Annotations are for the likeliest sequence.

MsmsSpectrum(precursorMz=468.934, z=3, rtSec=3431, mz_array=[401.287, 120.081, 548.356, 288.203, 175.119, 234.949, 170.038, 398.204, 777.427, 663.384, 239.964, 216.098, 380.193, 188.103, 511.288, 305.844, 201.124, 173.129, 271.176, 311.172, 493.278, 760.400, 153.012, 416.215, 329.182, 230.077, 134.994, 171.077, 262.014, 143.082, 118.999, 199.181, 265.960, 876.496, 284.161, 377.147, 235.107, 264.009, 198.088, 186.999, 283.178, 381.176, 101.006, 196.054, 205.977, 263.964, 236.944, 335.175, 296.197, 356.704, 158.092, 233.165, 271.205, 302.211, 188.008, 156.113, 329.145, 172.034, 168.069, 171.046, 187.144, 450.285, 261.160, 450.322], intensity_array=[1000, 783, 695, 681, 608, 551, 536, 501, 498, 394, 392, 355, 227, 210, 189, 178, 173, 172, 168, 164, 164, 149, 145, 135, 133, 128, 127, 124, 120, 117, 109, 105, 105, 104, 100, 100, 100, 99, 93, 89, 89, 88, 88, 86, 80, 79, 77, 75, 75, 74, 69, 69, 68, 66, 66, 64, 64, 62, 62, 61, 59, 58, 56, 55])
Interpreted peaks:
y1 +R 175.119
y2 +I 288.203
y3 +I 401.287
y4 +F 548.356
y5 +D 663.384
y6 +N 777.427
y7 +V 876.496
b2 +NT 216.098
b3 +L 329.182
b4 +S 416.215
y1-NH3 158.092
y2-NH3 271.176
y6-NH3 760.400
b2-H2O 198.088
b3-H2O 311.172
b4-H2O 398.204
b5-H2O 511.288
a2 188.103
int(LS-CO) 173.129
int(LS) 201.124
int(ND) 230.077
int(FI-CO) 233.165
int(FI) 261.160
int(VND) 329.145
int(NDF) 377.147
Imm-F 120.081
Proposed peptide: NTLSLVNDFIIR (confidence 99%)
Formula: C63H105N17O19
Explained intensity: 61%
Bond coverage: 10 of 11
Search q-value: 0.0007
Residues the ladder does not order: N1-T2

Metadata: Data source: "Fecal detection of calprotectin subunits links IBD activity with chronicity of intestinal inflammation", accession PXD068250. The sample derives from Homo sapiens. Cleavage enzyme: trypsin. The fragmentation method was HCD, and the measurements were made on Orbitrap Eclipse.